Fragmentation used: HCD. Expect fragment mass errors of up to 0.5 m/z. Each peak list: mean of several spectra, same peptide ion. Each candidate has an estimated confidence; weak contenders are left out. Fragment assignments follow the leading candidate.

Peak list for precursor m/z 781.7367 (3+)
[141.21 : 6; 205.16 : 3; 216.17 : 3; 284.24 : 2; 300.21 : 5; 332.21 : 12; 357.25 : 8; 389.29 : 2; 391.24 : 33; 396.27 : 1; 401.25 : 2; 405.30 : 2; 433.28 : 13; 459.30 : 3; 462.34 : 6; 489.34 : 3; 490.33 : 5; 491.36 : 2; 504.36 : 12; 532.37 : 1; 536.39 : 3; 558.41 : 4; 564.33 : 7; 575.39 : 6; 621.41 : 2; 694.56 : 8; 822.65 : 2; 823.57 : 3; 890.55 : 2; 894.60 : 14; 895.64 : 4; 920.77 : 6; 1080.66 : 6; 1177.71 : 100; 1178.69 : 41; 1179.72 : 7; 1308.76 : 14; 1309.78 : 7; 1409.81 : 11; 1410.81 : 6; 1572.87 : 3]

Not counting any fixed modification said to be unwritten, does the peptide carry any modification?
No.

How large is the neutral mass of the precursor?
Multiplying (m/z − 1.00728) by 3 gives a neutral mass of 2342.188 Da.

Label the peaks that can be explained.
{"694.56": "y6", "823.57": "y7", "894.60": "y8", "1080.66": "y10", "1177.71": "y11", "1308.76": "y12", "1409.81": "y13", "1572.87": "y14", "822.65": "y15²⁺", "920.77": "y17²⁺", "205.16": "b2", "391.24": "b3", "504.36": "b4", "895.64": "y8 13C", "1178.69": "y11 13C", "1309.78": "y12 13C", "1410.81": "y13 13C"}

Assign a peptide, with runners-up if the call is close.
1. FGWIVPAYTMPADAEHVAVLR 0.99